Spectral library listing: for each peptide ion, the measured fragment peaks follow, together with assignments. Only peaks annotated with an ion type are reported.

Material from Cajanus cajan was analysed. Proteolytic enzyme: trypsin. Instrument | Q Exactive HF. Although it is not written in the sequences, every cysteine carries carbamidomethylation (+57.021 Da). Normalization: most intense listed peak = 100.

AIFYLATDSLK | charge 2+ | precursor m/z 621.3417
136.076	45	imm Y
147.113	13	y1
157.134	100	a2
185.129	45	b2
260.196	8	y2
283.144	67	int. FY-CO
311.139	26	int. FY
332.197	22	b3
347.229	29	y3
424.223	17	int. IFY
462.255	17	y4
563.303	29	y5
634.341	75	y6
729.413	8	y7-H2O
747.424	96	y7
910.488	61	y8
1057.555	47	y9
Assignment confidence: very high

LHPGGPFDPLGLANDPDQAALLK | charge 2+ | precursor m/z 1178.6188
147.113	6	y1
251.150	27	b2
260.196	12	y2
341.145	16	int. PDQ
360.155	4	int. PFD
417.178	6	int. GPFD
444.318	13	y4
456.222	15	int. PGGPF
483.220	4	int. PDQAA
515.353	5	y5
571.250	100	int. PGGPFD
643.412	14	y6
821.393	26	b8
855.493	73	y8
1053.545	19	y21²⁺
1054.048	26	y21²⁺ M+1
1084.560	6	y10
1155.599	14	y11
1201.631	4	b12
1272.676	5	b13
1325.701	8	y13
1326.708	8	y13 M+1
1501.738	20	b15
1535.842	53	y15
Assignment confidence: very high

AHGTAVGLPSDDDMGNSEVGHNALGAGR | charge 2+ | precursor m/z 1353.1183
175.118	7	y1
209.103	32	b2
360.199	10	y4
367.172	11	b4
420.198	14	b5-H2O
438.208	34	b5
473.282	9	y5
509.281	10	a6
537.277	34	b6
576.289	13	b7-H2O
594.298	46	b7
679.384	28	a8
689.372	14	b8-H2O
707.382	64	b8
795.419	11	y8
852.443	42	y9
951.508	25	y10
1317.604	9	y27²⁺
1338.643	11	y14
1469.683	55	y15
1584.708	33	y16
1699.742	15	y17
1981.825	27	y20-NH3
1998.847	100	y20
2168.950	32	y22
Assignment confidence: very high

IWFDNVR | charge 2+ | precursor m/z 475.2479
158.093	3	y1-NH3
159.092	23	imm W
175.119	17	y1
257.160	4	y2-NH3
272.175	19	a2
300.170	6	b2
371.204	7	y3-NH3
377.145	8	int. FDN
388.230	35	y3
410.192	4	y6-NH3²⁺
503.257	15	y4
633.298	4	y5-NH3
650.325	100	y5
836.402	42	y6
Assignment confidence: very high

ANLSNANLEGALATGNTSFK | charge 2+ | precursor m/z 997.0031
169.061	15	b2-NH3
186.087	89	b2
202.082	10	int. SN
228.134	12	int. NL
273.119	14	int. SNA
294.181	14	y2
299.172	26	b3
381.212	19	y3
386.203	12	b4
482.265	21	y4
483.220	19	b5-NH3
500.246	19	b5
554.257	18	b6-NH3
571.284	21	b6
596.304	23	y5
653.326	50	y6
668.295	10	b7-NH3
736.361	11	y7-H2O
754.372	75	y7
781.386	11	b8-NH3
825.410	73	y8
938.494	52	y9
1009.530	21	y10
1066.552	100	y11
1177.582	21	y12-H2O
1195.595	76	y12
1308.677	35	y13
1405.703	11	y14-NH3
1422.722	38	y14
1493.757	20	y15
1607.798	13	y16
1694.835	10	y17
Assignment confidence: very high